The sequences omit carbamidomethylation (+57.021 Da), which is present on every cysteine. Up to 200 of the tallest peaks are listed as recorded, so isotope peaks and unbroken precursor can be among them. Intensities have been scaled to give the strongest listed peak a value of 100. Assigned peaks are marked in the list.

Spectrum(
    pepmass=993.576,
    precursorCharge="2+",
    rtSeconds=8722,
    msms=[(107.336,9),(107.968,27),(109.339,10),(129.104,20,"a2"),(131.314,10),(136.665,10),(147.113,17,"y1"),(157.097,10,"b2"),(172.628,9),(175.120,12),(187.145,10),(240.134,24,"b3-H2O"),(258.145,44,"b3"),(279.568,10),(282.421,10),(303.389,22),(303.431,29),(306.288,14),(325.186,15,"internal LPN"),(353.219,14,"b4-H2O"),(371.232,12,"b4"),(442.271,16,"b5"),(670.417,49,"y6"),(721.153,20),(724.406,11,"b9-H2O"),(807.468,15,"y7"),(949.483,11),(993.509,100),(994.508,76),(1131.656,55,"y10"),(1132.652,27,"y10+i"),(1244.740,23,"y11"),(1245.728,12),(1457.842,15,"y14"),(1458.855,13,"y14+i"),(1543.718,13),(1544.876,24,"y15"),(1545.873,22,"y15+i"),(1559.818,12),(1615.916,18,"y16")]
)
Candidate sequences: {"GVTIASGGVLPNIHPELLAK": "very strong, 99%"}
Intensity explained: 51%
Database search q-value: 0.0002
Protein match: Core histone macro-H2A.1 (MACROH2A1, O75367)
Species: Homo sapiens
Observed mass: 1985.137 Da
Residues whose order the peaks leave open: G1-V2, G7-V9, P11-I13, P15-A19

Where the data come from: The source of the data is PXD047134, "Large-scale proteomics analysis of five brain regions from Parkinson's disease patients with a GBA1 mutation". Sample species: Homo sapiens. Conditions of this sample: material: brain tissue; clinical group: idiopathic Parkinson's disease. The proteins were cleaved with trypsin. The spectra come from Q Exactive HF, and fragmentation was by HCD.